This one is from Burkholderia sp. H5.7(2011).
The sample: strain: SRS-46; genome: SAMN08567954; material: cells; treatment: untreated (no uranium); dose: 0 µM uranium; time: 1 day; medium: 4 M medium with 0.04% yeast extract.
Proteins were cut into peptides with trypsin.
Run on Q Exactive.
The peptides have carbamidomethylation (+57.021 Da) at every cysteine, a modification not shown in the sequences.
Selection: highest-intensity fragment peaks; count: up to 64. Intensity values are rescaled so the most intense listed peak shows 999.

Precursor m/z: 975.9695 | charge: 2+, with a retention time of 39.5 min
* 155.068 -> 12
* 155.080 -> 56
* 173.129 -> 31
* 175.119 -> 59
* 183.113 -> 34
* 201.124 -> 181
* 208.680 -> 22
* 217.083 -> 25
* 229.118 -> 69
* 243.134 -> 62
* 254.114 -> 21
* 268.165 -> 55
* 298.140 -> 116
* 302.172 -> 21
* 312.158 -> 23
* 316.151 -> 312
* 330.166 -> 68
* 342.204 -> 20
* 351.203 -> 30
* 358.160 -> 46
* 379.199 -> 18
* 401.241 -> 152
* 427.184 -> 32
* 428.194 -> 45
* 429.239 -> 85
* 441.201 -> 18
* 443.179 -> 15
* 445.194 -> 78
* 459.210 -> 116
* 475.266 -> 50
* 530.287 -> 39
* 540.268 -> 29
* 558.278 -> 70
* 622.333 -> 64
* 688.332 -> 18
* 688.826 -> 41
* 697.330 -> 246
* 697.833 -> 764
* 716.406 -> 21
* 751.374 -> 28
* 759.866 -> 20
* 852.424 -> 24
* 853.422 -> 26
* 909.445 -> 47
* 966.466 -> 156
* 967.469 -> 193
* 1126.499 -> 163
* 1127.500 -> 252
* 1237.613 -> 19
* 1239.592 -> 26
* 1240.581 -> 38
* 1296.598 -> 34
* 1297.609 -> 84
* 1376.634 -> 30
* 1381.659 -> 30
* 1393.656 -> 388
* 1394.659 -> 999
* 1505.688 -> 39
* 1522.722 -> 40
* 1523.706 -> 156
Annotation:
  175.119 y1
  475.266 y4
  622.333 y5
  751.374 y6
  852.424 y7
  909.445 y8
  966.466 y9
  1126.499 y10
  1239.592 y11
  1296.598 y12
  1393.656 y13
  697.330 y13^2
  201.124 b2
  316.151 b3
  429.239 b4
  558.278 b5
  1376.634 y13-17
  688.332 y13-18^2
  688.826 y13-17^2
  183.113 b2-18
  298.140 b3-18
  540.268 b5-18
  173.129 a2
  401.241 a4
  530.287 a5
  217.083 int(TD)
  229.118 int(DI)
  243.134 int(IE)
  268.165 int(PGL)
  312.158 int(TDI-18)
  330.166 int(TDI)
  358.160 int(DIE)
  428.194 int(PGLC)
  459.210 int(TDIE)
Sequence: VTDIEPGLCGGTEFSNVR
Match probability: 99%
Molecular formula: C82H131N23O30S | Monoisotopic mass: 1949.9153 Da | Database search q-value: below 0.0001 | Neutral mass: 1949.924 Da | Residues the ladder does not order: V1-T2, S15-V17